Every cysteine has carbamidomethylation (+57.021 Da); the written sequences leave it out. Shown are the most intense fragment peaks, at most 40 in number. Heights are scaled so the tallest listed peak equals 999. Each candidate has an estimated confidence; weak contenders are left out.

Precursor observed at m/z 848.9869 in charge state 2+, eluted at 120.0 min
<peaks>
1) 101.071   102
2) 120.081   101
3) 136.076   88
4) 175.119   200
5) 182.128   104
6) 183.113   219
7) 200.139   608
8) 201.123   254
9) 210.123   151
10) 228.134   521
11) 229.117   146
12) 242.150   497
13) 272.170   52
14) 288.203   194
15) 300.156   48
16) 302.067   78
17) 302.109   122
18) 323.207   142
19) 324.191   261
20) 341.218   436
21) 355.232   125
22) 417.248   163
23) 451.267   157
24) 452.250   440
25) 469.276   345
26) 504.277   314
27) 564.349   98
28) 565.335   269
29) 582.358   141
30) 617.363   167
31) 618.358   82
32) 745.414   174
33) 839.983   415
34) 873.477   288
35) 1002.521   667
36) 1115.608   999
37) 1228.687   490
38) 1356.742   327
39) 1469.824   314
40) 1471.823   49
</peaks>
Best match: QVLQIIEQQLSELR (0.99)
Modified residues: none; Precursor mass error: +4.3 ppm; Backbone bonds with an ion: 12 of 13; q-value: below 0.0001; Taxon: Liquorilactobacillus hordei
Marked peaks: 101.071 [a1] | 175.119 [y1] | 183.113 [internal LS-H2O] | 200.139 [a2] | 201.123 [internal LS] | 210.123 [b2-H2O] | 228.134 [b2] | 242.150 [internal LQ] | 288.203 [y2] | 323.207 [b3-H2O] | 324.191 [b3-NH3] | 341.218 [b3] | 355.232 [internal LQI] | 417.248 [y3] | 451.267 [b4-H2O] | 452.250 [b4-NH3] | 469.276 [b4] | 504.277 [y4] | 564.349 [b5-H2O] | 565.335 [b5-NH3] | 582.358 [b5] | 617.363 [y5] | 745.414 [y6] | 839.983 [parent-H2O++] | 873.477 [y7] | 1002.521 [y8] | 1115.608 [y9] | 1228.687 [y10] | 1356.742 [y11] | 1469.824 [y12]

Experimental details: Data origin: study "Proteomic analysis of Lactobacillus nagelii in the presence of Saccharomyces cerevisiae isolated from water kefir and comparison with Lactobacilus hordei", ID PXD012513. Experimental condition: organism: Liquorilactobacillus hordei; strain: TMW 1.1822; material: whole culture cells; treatment: none (single culture); time: 10 hour; medium: water kefir medium. For digestion, trypsin was used. For these measurements the instrument was Q Exactive HF and fragmentation was done by HCD.